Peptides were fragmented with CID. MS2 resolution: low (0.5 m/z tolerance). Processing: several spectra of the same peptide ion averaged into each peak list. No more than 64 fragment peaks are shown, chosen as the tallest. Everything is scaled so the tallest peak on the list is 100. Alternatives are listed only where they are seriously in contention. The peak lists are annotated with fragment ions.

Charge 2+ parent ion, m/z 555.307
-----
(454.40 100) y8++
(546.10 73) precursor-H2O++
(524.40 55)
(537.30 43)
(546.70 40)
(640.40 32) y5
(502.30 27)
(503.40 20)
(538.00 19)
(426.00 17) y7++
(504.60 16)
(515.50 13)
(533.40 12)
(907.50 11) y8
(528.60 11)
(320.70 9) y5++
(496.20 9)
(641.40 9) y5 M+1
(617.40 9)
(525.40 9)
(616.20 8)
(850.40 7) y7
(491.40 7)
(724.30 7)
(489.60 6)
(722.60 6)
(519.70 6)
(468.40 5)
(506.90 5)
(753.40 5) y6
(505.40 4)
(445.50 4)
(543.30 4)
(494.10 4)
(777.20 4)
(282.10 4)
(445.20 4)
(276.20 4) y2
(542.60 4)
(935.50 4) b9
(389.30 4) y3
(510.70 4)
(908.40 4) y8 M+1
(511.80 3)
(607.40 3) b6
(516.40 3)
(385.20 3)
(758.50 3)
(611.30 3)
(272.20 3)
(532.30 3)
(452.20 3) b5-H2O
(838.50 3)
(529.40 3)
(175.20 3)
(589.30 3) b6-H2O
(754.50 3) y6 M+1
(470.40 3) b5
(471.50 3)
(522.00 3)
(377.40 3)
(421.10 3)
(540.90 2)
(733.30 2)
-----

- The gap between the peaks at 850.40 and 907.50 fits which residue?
  The gap is 57.10, which matches glycine (G), residue mass 57.02.

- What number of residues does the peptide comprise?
  Residues: 10.

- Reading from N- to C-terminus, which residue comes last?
  R = arginine.

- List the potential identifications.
  TTGPIHNLTR (prob. 99%)

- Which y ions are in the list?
  y2, y3, y5, y6, y7 and y8.